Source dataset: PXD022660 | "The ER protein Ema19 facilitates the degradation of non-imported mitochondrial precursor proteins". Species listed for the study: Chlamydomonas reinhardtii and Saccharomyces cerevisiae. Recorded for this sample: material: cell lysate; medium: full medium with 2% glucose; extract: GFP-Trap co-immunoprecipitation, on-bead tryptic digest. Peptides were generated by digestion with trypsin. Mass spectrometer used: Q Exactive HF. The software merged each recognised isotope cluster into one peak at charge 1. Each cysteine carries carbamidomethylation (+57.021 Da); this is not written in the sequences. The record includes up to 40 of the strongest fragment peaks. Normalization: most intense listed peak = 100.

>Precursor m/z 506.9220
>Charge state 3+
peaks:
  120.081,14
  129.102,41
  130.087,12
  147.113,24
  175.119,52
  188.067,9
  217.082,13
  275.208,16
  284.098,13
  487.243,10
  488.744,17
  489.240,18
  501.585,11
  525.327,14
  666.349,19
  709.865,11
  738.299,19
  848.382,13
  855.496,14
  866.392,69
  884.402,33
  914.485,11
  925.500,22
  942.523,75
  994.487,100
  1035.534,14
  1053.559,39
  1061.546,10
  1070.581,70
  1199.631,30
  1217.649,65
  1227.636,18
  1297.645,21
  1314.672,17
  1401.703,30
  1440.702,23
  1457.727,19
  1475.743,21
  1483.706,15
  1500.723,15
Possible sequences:
1) [Carbamyl]-GSNFQSSSRPPRR	85%
Mods: carbamylation on the N-terminus; Elemental formula: C61H99N25O21; Calculated monoisotopic mass: 1517.7447 Da; Error: -0.4 ppm; Matched intensity: 47%; From protein: Eukaryotic translation initiation factor 4B (TIF3, P34167); Organism: Saccharomyces cerevisiae; Order not shown by the fragments: S7-R9, P10-R12
Assignments: y1 +R (175.119), y4 +PPR (525.327), y7 +SSR (855.496), y8 +S (942.523), y9 +Q (1070.581), y10 +F (1217.649), y11++ +N (666.349), y12++ +S (709.865), b2 +[Carbamyl]-GS (188.067), y8-NH3 (925.500), y9-NH3 (1053.559), y10-H2O (1199.631), y11-NH3 (1314.672), y12-NH3 (1401.703), b3-H2O (284.098), imm(F) (120.081)